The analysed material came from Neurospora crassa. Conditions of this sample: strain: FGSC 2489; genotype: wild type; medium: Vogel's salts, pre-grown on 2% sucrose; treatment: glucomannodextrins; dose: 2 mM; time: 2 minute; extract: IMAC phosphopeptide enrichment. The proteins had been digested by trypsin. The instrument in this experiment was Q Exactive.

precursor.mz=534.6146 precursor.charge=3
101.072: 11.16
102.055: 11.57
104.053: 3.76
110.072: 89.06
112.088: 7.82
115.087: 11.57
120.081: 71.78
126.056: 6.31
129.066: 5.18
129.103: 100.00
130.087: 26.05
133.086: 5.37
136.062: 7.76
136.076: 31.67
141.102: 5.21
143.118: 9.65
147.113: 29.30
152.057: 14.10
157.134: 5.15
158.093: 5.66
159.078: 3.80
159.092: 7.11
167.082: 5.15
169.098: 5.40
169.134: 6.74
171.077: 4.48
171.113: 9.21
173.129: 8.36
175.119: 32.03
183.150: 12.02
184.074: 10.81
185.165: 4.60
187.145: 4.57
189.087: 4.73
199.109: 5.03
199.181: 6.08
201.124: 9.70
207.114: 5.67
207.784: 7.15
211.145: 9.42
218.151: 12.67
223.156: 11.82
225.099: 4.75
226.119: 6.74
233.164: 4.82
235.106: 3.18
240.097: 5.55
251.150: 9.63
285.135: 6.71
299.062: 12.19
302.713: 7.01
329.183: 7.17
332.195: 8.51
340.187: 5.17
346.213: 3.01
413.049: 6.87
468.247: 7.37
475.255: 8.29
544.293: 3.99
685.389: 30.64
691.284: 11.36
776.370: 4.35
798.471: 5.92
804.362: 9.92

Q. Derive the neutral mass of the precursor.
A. Multiplying (m/z − 1.00728) by 3 gives a neutral mass of 1600.822 Da.

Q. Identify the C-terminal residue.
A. Lysine (K)

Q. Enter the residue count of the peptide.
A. 14 residues.

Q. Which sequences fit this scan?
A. IGDSFFHIPLEQAK (confidence 99%)

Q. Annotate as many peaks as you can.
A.
101.072  Imm-Q
102.055  Imm-E
110.072  Imm-H
120.081  Imm-F
129.103  y1-H2O+
130.087  y1-NH3+
143.118  a2+
147.113  y1+
171.113  b2+
201.124  y2-NH3+
218.151  y2+
329.183  y3-NH3+
340.187  int(PLE)
346.213  y3+
468.247  int(PLEQ)
475.255  y4+
685.389  y6+
776.370  a7+
798.471  y7+
804.362  b7+

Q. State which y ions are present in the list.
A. y1, y2, y3, y4, y6 and y7.